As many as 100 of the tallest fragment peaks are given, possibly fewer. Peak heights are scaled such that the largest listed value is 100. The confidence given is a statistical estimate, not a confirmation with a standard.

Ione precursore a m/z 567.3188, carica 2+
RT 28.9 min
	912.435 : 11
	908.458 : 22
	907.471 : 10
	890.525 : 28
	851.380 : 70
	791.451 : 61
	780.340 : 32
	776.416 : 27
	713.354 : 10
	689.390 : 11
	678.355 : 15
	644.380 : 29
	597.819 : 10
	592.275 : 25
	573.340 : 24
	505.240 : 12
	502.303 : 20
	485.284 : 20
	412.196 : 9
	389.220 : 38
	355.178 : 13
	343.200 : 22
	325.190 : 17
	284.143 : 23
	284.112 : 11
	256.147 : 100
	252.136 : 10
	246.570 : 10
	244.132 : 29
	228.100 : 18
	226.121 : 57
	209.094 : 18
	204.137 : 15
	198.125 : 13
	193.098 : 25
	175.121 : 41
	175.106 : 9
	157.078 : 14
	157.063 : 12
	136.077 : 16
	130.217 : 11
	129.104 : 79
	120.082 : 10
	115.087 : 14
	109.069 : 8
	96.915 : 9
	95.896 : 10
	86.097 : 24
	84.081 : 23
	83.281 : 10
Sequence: DKVFAAIGQGK - very strong, 99%
Modifications: none
Monoisotopic mass: 1132.6241 Da
Intensity explained: 41%
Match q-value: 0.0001
Precursor neutral mass: 1132.623 Da
Peak identities: 204.137: y2, 389.220: y4, 502.303: y5, 573.340: y6, 644.380: y7, 791.451: y8, 890.525: y9, 244.132: b2, 343.200: b3, 129.104: y1-H2O, 226.121: b2-H2O, 325.190: b3-H2O, 84.081: immonium K-NH3, 86.097: immonium L/I, 120.082: immonium F

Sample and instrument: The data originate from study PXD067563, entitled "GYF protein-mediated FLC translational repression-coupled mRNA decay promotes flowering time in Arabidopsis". Derived from Arabidopsis thaliana. The protease here was trypsin. Run on Orbitrap Eclipse, fragmented with HCD.